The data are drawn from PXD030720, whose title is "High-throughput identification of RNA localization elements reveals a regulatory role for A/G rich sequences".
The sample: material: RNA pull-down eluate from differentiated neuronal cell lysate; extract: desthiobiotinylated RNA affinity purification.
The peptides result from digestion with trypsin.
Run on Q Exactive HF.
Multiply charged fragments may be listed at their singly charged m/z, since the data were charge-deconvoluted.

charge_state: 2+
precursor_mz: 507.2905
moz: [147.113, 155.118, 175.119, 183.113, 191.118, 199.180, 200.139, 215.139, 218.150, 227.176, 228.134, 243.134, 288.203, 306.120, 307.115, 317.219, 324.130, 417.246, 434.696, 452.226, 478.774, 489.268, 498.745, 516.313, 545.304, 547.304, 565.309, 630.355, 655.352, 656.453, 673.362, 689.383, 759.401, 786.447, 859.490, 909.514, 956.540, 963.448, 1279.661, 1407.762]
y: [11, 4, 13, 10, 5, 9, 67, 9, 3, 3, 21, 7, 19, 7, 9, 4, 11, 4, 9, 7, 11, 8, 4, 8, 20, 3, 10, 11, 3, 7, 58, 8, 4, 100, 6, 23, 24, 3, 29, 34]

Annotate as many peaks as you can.
786.447 (y6) | 200.139 (a2) | 673.362 (y5) | 228.134 (b2) | 545.304 (y4) | 288.203 (y2) | 175.119 (y1) | 199.180 (int(LL-CO)) | 215.139 (int(EL-CO)) | 243.134 (int(EL)) | 417.246 (y3) | 655.352 (y5-H2O) | 227.176 (int(LL))

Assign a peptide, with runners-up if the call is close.
* NLLQQELR (prob. 99%)